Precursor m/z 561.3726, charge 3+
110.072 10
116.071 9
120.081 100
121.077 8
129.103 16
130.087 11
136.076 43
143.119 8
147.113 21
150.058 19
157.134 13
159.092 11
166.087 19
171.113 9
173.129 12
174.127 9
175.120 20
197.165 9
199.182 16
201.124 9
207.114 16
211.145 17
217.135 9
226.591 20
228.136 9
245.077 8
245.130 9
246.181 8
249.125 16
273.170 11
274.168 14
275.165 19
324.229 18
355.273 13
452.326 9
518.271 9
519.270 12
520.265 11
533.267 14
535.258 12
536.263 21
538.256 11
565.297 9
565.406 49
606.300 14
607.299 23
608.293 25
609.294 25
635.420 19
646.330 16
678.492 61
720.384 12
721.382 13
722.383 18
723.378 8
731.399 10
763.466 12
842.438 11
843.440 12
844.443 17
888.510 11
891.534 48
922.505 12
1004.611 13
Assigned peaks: 129.103: y1-H2O | 130.087: y1-NH3 | 136.076: Y immonium | 147.113: y1 | 246.181: y2 | 324.229: int(LIP) | 355.273: b3 | 452.326: b4 | 565.406: b5 | 635.420: y5 | 678.492: b6 | 763.466: y6 | 891.534: y8 | 1004.611: y9
Candidate: KLIPLIIGAQYLIVK
How sure: confident
Mods: none
Formula: C83H144N18O18
Monoisotopic mass: 1681.0906 Da
Bond coverage: 9 of 14
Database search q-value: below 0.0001
Residues the ladder does not order: K1-I3, G8-A9, Y11-I13

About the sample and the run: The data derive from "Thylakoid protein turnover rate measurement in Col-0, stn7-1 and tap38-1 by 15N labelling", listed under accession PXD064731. The sample was sourced from Arabidopsis thaliana. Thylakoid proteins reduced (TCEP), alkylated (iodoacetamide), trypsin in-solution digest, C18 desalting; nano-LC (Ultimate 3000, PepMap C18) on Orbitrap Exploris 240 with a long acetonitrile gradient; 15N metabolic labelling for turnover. Sample details: strain: Col-0; genotype: wild type; treatment: 15N metabolic labelling. enzyme=trypsin. Fragment spectra were generated by HCD and measured on Orbitrap Exploris 240.